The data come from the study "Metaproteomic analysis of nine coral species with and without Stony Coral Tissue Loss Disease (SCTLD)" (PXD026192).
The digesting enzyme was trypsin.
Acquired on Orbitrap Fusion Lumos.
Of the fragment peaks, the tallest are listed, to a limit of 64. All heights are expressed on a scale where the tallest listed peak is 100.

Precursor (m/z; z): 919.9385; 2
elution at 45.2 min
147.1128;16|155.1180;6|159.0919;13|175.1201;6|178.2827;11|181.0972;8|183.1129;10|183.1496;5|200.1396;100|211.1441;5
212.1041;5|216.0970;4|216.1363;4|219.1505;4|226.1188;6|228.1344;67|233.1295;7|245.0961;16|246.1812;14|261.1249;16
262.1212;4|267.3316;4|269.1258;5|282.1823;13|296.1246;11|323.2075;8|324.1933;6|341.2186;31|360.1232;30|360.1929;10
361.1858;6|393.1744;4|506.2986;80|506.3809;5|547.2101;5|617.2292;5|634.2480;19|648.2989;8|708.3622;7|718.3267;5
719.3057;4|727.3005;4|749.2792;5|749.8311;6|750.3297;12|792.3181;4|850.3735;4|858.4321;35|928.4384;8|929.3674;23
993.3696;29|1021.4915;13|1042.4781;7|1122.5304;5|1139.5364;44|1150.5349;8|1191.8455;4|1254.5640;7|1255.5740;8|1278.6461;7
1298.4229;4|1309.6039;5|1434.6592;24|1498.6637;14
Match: NLIPM[+15.9949]DPNGYSDPYVK (firm, 99%)
Monoisotopic mass: 1837.8557 Da | Matched intensity: 64% | Backbone bonds with an ion: 10 of 15 | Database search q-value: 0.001 | Neutral mass: 1837.862 Da
Ion assignments: y_1 at 147.1128 | int(IP-CO) at 183.1496 | a_2 at 200.1396 | int(IP) at 211.1441 | int(PN) at 212.1041 | b_2 at 228.1344 | int(PY-CO) at 233.1295 | int(PM[+15.9949]) at 245.0961 | y_2 at 246.1812 | int(PY) at 261.1249 | int(PNG) at 269.1258 | b_3-H2O at 323.2075 | b_3-NH3 at 324.1933 | b_3 at 341.2186 | int(PM[+15.9949]D) at 360.1232 | int(PYV) at 360.1929 | y_4 at 506.2986 | int(PNGYSD) at 634.2480 | y_6 at 708.3622 | y_13^2 at 749.8311 | y_8 at 928.4384 | y_9 at 1042.4781 | y_10 at 1139.5364 | y_11 at 1254.5640 | y_11 isotope at 1255.5740 | y_13-CH4SO at 1434.6592 | y_13 at 1498.6637